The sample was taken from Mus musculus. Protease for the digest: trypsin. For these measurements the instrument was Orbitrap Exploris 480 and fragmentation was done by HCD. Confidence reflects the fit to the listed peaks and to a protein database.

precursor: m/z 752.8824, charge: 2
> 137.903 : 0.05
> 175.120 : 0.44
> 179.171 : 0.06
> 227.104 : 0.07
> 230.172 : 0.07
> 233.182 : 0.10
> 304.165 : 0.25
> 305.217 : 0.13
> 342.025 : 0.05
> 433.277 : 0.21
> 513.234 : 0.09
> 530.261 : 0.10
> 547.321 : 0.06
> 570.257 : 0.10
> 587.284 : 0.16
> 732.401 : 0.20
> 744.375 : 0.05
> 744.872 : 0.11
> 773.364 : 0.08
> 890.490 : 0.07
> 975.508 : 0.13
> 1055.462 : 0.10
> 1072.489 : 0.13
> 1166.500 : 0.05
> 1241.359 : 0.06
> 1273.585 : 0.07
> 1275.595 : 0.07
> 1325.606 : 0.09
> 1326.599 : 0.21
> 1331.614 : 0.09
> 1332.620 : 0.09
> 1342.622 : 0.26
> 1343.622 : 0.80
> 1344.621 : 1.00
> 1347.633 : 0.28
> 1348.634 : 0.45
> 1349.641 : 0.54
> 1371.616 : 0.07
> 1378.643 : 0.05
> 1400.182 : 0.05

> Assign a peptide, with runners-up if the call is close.
[TMTpro]-QNGQWGPEER (confidence 0.99)

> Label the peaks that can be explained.
mz,ion
175.120,y1+
304.165,y2+
530.261,y4+
587.284,y5+
773.364,y6+
1072.489,y9+
433.277,b1+
547.321,b2+
732.401,b4+
975.508,b6+
513.234,y4-NH3+
570.257,y5-NH3+
1055.462,y9-NH3+
744.375,precursor-NH3++
305.217,intact tag

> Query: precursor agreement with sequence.
We calculate m/z 752.8768, so the error is +7.4 ppm.

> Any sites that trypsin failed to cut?
Missed sites: 0.